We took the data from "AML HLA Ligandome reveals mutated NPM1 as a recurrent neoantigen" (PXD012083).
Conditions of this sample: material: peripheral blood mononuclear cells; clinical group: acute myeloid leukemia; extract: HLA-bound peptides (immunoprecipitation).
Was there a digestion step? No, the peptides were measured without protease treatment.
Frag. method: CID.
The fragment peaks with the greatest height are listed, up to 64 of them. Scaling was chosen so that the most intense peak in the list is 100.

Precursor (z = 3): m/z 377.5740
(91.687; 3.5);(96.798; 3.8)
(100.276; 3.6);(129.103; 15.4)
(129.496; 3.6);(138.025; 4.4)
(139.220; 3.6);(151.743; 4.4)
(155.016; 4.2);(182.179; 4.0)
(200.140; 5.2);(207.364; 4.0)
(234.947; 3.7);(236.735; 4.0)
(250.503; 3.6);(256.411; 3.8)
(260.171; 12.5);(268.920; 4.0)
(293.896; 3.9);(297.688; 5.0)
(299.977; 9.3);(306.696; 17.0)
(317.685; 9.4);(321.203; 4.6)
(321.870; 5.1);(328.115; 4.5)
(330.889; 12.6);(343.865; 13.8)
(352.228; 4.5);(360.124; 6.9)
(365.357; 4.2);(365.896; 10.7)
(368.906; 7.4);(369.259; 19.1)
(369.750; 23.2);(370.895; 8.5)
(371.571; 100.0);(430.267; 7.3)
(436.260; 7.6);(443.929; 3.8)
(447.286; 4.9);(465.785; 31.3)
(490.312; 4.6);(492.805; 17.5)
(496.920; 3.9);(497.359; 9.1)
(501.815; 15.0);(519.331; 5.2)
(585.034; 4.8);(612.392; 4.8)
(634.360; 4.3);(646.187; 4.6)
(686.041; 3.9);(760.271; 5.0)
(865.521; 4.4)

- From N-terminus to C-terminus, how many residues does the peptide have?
  Peptide length = 9 residues.

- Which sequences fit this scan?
  RLVKDMKIK - 99%

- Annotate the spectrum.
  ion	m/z
y1-H2O+	129.10
y4++	260.17
b5-H2O++	297.69
b5++	306.70
y5++	317.69
b3-NH3+	352.23
b3+	369.26
precursor-H2O+++	371.57
b7++	436.26
b8++	492.81
b4+	497.36
y4+	519.33
b5+	612.39
y5+	634.36

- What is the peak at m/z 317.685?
  Identity of m/z 317.685: y5++ - the last 5 residues (DMKIK), charge 2+.

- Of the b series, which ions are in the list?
  b3, b4, b5, b7 and b8.